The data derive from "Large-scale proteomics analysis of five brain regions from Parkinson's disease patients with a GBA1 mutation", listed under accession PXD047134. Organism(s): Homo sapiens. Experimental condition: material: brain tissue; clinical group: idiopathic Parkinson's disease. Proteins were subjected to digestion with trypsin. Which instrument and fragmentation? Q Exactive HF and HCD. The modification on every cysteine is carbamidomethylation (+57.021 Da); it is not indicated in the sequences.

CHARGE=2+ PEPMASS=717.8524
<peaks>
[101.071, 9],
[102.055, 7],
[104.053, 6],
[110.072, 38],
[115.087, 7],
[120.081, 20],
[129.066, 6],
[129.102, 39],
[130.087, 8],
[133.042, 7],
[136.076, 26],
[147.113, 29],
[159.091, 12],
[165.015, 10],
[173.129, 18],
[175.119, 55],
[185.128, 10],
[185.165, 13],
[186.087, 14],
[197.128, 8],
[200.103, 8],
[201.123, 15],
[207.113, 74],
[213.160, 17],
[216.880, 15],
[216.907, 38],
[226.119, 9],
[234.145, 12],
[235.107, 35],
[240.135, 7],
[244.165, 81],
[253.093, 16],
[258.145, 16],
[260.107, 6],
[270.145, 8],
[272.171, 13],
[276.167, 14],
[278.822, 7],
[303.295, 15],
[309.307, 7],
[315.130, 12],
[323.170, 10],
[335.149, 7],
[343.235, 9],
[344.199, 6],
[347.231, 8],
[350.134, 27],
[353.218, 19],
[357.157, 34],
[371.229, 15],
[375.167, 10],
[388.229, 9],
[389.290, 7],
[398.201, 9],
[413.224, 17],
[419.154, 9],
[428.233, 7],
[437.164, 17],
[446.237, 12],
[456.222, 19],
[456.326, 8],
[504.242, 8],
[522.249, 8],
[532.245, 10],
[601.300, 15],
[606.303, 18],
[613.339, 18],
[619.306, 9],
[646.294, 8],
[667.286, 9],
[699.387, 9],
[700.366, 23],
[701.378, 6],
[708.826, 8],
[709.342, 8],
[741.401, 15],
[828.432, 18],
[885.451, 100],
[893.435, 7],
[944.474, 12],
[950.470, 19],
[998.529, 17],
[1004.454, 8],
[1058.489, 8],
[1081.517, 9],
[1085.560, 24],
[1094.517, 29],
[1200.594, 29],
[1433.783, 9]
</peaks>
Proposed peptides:
* SFDSLGSQSLHTR: near certain
Modified residues: none | Precursor mass error: +0.2 ppm | Matched intensity: 39% | Bond coverage: 10 of 12 | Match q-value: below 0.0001 | Source protein: Rho guanine nucleotide exchange factor 7 (ARHGEF7, Q14155) | Protein positions: 153-165 | Neutral mass: 1433.690 Da
Assignments:
885.451	y(8)+
207.113	a(2)+
175.119	y(1)+
110.072	imm H
235.107	b(2)+
1200.594	y(11)+
350.134	b(3)+
1085.560	y(10)+
120.081	imm F
828.432	y(7)+
613.339	y(5)+
413.224	y(3)+
437.164	b(4)+
998.529	y(9)+
258.145	SLG internal
741.401	y(6)+
276.167	y(2)+
532.245	b(5)-H2O+
101.071	imm Q
419.154	b(4)-H2O+
709.342	prec-NH3++
1004.454	b(10)-H2O+
240.135	SLG-H2O internal